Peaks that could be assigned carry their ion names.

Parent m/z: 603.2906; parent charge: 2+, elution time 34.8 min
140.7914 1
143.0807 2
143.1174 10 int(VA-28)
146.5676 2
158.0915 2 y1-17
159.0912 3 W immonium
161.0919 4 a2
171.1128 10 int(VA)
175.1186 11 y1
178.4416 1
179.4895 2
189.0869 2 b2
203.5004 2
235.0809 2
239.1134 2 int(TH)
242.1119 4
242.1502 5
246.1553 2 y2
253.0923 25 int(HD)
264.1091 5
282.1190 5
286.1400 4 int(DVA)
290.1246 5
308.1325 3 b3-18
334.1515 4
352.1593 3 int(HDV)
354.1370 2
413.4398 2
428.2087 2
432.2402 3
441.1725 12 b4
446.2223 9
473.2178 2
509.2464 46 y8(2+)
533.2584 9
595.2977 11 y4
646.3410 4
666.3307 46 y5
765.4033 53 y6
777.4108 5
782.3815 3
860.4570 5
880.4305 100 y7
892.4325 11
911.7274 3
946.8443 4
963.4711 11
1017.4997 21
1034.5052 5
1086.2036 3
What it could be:
1. STHDVAYWAR, probability 99%
PTMs: none
Chemical formula: C54H76N16O16
Precursor mass error: +3.4 ppm
Explained intensity: 71%
Backbone bonds with an ion: 7 of 9
Protein match: Alpha,alpha-trehalose-phosphate synthase [UDP-forming] 5 (TPS5, O23617)
Location: 529-538
Species: Arabidopsis thaliana
Measured neutral mass: 1204.567 Da

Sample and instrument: organism=Arabidopsis thaliana. Proteolytic enzyme: trypsin.